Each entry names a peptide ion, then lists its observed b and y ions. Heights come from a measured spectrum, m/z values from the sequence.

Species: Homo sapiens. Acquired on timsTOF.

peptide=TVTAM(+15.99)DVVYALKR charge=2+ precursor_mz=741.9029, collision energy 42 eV
(303.21 100%) "y2"|(650.40 84%) "y5"|(749.47 58%) "y6"|(373.21 43%) "b4"|(416.30 35%) "y3"|(635.27 31%) "b6"|(963.56 29%) "y8"|(1282.68 28%) "y11"|(487.34 25%) "y4"|(734.34 22%) "b7"|
(1110.60 20%) "y9"|(848.54 10%) "y7"

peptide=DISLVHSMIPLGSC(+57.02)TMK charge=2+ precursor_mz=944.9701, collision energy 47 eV
(883.43 100%) "b8"|(528.30 99%) "b5"|(665.36 84%) "b6"|(1006.51 71%) "y9"|(996.52 59%) "b9"|(752.39 53%) "b7"|(893.42 51%) "y8"|(626.26 49%) "y5"|(683.29 44%) "y6"|(1224.58 39%) "y11"|
(1361.64 30%) "y12"

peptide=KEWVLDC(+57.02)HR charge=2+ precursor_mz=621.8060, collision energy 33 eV
(799.39 100%) "y6"|(472.21 81%) "y3"|(587.24 66%) "y4"|(700.32 56%) "y5"|(444.22 42%) "b3"|(312.18 36%) "y2"|(543.29 28%) "b4"|(771.40 27%) "b6"|(1114.51 20%) "y8"|(931.43 18%) "b7"|
(985.47 17%) "y7"|(1068.49 7%) "b8"

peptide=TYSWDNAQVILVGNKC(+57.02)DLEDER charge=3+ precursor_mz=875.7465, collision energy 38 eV
(724.35 100%) "y12++"|(532.74 95%) "y8++"|(780.89 95%) "y13++"|(986.99 90%) "y17++"|(538.23 86%) "b4"|(352.15 81%) "b3"|(1044.50 77%) "y18++"|(925.45 75%) "b16++"|(1137.54 75%) "y19++"|(618.27 73%) "y10++"|
(265.12 72%) "b2"|(1064.47 62%) "y8"|(929.97 61%) "y16++"|(653.26 48%) "b5"|(1065.46 46%) "b9"|(936.37 45%) "y7"|(1181.06 43%) "y20++"|(304.16 37%) "y2"|(767.30 36%) "b6"|(661.32 33%) "y5"|
(1560.77 19%) "y13"|(830.42 9%) "y14++"

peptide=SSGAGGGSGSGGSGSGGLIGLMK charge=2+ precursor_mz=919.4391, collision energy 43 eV
(448.26 100%) "y4"|(360.15 83%) "b5"|(819.32 73%) "b12"|(1019.56 73%) "y11"|(731.45 70%) "y7"|(474.19 61%) "b7"|(762.30 60%) "b11"|(303.13 56%) "b4"|(1277.65 56%) "y15"|(1535.75 52%) "y19"|
(561.34 51%) "y5"|(1076.58 50%) "y12"|(618.25 48%) "b9"|(417.17 43%) "b6"|(788.47 43%) "y8"|(705.28 42%) "b10"|(932.52 33%) "y10"|(1133.60 32%) "y13"|(1164.45 32%) "b17"|(1364.68 31%) "y16"|
(906.35 23%) "b13"|(561.23 22%) "b8"|(1560.72 10%) "b21"

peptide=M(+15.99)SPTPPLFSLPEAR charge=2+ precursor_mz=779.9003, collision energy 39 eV
(433.18 100%) "b4"|(974.47 99%) "b9"|(585.34 97%) "y5"|(740.36 68%) "b7"|(1126.63 67%) "y10"|(472.25 62%) "y4"|(932.52 59%) "y8"|(1087.55 55%) "b10"

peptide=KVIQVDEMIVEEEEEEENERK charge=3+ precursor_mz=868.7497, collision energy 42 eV
(683.41 100%) "b6"|(1056.58 62%) "b9"|(933.43 59%) "y7"|(531.74 58%) "y8++"|(341.25 53%) "b3"|(675.34 51%) "y5"|(303.21 49%) "y2"|(467.22 47%) "y7++"|(774.84 47%) "y12++"|(943.49 45%) "b8"|
(568.38 43%) "b5"|(596.26 42%) "y9++"|(961.42 41%) "y15++"|(469.31 37%) "b4"|(812.45 36%) "b7"|(402.70 35%) "y6++"|(707.37 33%) "b12++"|(1320.56 33%) "y10"|(432.26 31%) "y3"|(1191.51 31%) "y9"|
(546.30 30%) "y4"|(1155.64 28%) "b10"|(804.38 22%) "y6"|(1062.47 20%) "y8"|(578.33 18%) "b10++"|(1449.60 15%) "y11"|(1413.73 12%) "b12"|(1018.93 6%) "y16++"

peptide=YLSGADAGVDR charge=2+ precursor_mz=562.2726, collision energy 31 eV
(847.39 100%) "y9"|(760.36 62%) "y8"|(517.27 39%) "y5"|(446.24 24%) "y4"|(632.30 24%) "y6"|(703.34 14%) "y7"|(960.47 14%) "y10"